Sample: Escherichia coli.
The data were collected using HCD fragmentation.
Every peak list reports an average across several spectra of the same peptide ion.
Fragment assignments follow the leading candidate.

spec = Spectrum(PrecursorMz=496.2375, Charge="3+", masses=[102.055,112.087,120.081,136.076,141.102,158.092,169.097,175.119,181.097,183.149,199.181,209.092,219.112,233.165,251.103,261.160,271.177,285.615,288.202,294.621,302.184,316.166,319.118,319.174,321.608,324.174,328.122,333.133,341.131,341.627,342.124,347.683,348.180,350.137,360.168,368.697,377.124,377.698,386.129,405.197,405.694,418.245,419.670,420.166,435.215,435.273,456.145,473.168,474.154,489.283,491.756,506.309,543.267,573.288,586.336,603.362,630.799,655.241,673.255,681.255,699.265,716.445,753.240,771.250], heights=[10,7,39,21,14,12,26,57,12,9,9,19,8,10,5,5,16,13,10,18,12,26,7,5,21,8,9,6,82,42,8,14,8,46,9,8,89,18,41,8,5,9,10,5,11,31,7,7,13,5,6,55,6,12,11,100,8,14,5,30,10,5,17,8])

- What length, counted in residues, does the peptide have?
  Residue count: 12.

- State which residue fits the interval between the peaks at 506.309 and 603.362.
  Delta = 97.053; match: proline (P) (residue mass 97.053).

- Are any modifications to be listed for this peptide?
  Yes, namely a potassium ion in place of a proton on D6.

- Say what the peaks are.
  * 102.055 = a1
* 112.087 = Imm-R-NH3
* 120.081 = Imm-F
* 136.076 = Imm-Y
* 141.102 = internal PA-CO
* 158.092 = y1-NH3
* 169.097 = internal PA
* 175.119 = y1
* 209.092 = b2-H2O
* 219.112 = internal AF
* 233.165 = internal FL-CO
* 261.160 = internal FL
* 271.177 = y2-NH3
* 288.202 = y2
* 302.184 = y5++
* 316.166 = internal PAF
* 342.124 = b3
* 418.245 = y3-NH3
* 435.215 = y7++
* 435.273 = y3
* 489.283 = y4-NH3
* 491.756 = y8++
* 506.309 = y4
* 573.288 = y9++
* 586.336 = y5-NH3
* 603.362 = y5
* 630.799 = y10++
* 716.445 = y6
* 753.240 = b6-H2O
* 771.250 = b6

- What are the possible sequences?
  EPDYLDIPAFLR, carrying a potassium ion in place of a proton (+37.956 Da) at an undetermined site
ID confidence: secure, 99%